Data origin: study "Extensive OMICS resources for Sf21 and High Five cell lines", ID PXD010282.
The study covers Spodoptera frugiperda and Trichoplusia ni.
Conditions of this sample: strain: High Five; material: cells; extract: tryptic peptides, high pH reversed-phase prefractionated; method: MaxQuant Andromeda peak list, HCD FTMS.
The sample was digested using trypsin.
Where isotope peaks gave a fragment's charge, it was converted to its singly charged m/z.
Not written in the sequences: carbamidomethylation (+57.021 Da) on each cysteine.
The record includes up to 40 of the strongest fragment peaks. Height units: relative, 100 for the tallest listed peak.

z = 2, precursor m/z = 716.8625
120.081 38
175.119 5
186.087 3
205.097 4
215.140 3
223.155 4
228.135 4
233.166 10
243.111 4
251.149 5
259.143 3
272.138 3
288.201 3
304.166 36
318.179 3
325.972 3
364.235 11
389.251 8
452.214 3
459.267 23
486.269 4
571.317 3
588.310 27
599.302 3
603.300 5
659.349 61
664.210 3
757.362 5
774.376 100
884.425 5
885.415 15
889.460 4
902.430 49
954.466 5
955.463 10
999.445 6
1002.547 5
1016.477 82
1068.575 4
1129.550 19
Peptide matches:
  VGFLNQN[+0.9840]AEGNLR, probability 0.99
Molecular formula: C61H97N19O21
Theoretical neutral mass: 1431.7106 Da
Precursor error: -0.1 ppm
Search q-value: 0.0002
Protein match: 5'-nucleotidase (LOC113508579, A0A7E5X2R7)
Location: 256-268
Measured neutral mass: 1431.710 Da
Order taken from the database: V1-F3, G10-N11
Fragment ions:
m/z 175.119: y1 +R
m/z 288.201: y2 +L
m/z 459.267: y4 +GN
m/z 588.310: y5 +E
m/z 902.430: y8 +QN[+0.9840]A
m/z 1016.477: y9 +N
m/z 1129.550: y10 +L
m/z 304.166: b3 +VGF
m/z 659.349: b6 +LNQ
m/z 774.376: b7 +N[+0.9840]
m/z 884.425: y8-H2O
m/z 885.415: y8-NH3
m/z 999.445: y9-NH3
m/z 205.097: GF internal
m/z 228.135: LN internal
m/z 243.111: NQ internal
m/z 318.179: GFL internal
m/z 120.081: immonium F